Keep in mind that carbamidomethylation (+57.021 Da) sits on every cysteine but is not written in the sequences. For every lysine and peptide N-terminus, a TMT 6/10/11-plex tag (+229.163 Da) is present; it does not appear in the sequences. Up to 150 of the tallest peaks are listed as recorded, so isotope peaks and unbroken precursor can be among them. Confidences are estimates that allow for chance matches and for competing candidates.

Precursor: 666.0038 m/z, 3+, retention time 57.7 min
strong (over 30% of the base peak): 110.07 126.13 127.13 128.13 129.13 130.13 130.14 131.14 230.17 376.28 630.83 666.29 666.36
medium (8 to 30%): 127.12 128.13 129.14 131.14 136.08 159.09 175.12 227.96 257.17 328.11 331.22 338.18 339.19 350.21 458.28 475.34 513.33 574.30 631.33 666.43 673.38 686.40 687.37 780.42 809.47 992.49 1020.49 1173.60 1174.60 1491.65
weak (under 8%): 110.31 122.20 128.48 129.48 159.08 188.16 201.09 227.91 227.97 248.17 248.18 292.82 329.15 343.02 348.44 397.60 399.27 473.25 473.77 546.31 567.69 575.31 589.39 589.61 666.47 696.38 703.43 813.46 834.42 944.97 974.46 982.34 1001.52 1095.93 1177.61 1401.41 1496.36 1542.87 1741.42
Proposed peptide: ENTPYGEYGGWHK (confidence 99%)
Mods: only the fixed ones | Chemical formula: C86[13C]8H132N20[15N]2O26 | Calculated mass: 1994.9892 Da | Bonds covered: 8 of 12 | From protein: Kinesin light chain (Klc, P46824) | Residues whose order the peaks leave open: E1-N2, P4-Y5, G6-E7
Interpreted peaks: immonium H 110.07, reporter ion 126.13, reporter ion 127.12, reporter ion 127.13, reporter ion 128.13, reporter ion 128.13, reporter ion 129.13, reporter ion 129.14, reporter ion 130.13, reporter ion 130.14, reporter ion 131.14, reporter ion 131.14, immonium Y 136.08, immonium W 159.09, intact tag 230.17, y2^2 257.17, a1 331.22, y3^2 350.21, y1 376.28, b2 473.25, y2 513.33, a3 546.31, b3 574.30, b3+i 575.31, y5 813.46, b5 834.42, a7 992.49, b7 1020.49

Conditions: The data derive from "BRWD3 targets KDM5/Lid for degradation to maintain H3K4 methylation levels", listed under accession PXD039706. The analysed material came from Drosophila melanogaster. The sample: material: embryos; time: 18-24 h after egg laying; extract: anti-HA immunoprecipitation; mixed conditions: BRWD3-HA IP and Oregon-R control IP, 3 replicates each. The proteins were cleaved with trypsin. Instrument: Orbitrap Fusion; fragmentation: HCD.